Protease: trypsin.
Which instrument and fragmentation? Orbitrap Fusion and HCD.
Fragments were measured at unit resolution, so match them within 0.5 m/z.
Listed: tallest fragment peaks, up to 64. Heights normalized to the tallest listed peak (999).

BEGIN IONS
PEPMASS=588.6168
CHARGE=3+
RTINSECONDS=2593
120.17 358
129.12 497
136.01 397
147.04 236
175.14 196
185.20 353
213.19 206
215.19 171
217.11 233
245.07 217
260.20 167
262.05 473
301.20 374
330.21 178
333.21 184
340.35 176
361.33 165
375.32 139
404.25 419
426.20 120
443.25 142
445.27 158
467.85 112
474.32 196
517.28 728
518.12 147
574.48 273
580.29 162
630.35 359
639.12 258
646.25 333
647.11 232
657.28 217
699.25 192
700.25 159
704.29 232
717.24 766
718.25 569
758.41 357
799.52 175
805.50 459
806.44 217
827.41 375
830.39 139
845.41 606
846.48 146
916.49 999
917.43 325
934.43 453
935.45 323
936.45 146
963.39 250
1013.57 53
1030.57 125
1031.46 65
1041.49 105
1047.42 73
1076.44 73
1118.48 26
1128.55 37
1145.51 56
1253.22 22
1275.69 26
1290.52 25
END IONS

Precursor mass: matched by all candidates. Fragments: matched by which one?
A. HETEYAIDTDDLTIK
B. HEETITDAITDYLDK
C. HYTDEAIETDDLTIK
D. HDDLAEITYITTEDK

Candidate C. Count of matched b and y ions: 11 for A, 3 for B, 16 for C and 3 for D.

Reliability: 99%
Assignments: y1-H2O = 129.12 | immonium Y = 136.01 | y1 = 147.04 | y2 = 260.20 | b2 = 301.20 | y3 = 361.33 | y8 2+ = 467.85 | y4 = 474.32 | b4 = 517.28 | b4 M+1 = 518.12 | b5 = 646.25 | b6-H2O = 699.25 | y6 = 704.29 | b6 = 717.24 | y7 = 805.50 | y7 M+1 = 806.44 | b7 = 830.39 | y8 = 934.43 | y8 M+1 = 935.45 | y9-NH3 = 1030.57 | y9-NH3 M+1 = 1031.46 | y9 = 1047.42 | y10 = 1118.48 | b11 = 1290.52